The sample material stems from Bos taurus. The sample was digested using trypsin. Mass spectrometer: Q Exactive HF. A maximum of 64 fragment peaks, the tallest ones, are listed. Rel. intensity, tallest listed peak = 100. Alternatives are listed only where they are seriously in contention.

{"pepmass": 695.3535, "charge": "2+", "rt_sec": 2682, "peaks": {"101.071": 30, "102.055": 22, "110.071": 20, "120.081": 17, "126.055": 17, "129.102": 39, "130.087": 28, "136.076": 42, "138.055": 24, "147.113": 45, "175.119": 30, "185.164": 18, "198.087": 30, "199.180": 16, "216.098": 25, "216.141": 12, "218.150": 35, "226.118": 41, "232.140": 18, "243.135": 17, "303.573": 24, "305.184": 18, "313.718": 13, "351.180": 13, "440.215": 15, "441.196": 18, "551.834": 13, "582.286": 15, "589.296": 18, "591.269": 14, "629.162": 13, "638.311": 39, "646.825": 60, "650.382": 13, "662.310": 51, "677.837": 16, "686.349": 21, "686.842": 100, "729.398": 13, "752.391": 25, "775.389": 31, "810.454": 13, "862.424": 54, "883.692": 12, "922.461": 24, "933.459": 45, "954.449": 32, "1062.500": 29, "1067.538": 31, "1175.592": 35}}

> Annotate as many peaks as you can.
147.113 = y1, 218.150 = y2, 305.184 = y3, 582.286 = y5, 752.391 = y7, 954.449 = y9, 1067.538 = y10, 646.825 = y12++, 638.311 = b6, 922.461 = b9, 129.102 = y1-H2O, 130.087 = y1-NH3, 589.296 = y11-H2O++, 686.349 = precursor-H2O++, 686.842 = precursor-NH3++, 101.071 = imm Q, 136.076 = imm Y

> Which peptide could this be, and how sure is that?
PPQLSDGLNYSAK
ID confidence: firm, 99%
Could also be: none
Probably mixed in: QSLEASLAETEGR [z=2] - 175.119 = y1, 216.098 = b2, 232.140 = y2, 591.269 = y5, 662.310 = y6, 775.389 = y7, 862.424 = y8, 933.459 = y9, 1062.500 = y10, 1175.592 = y11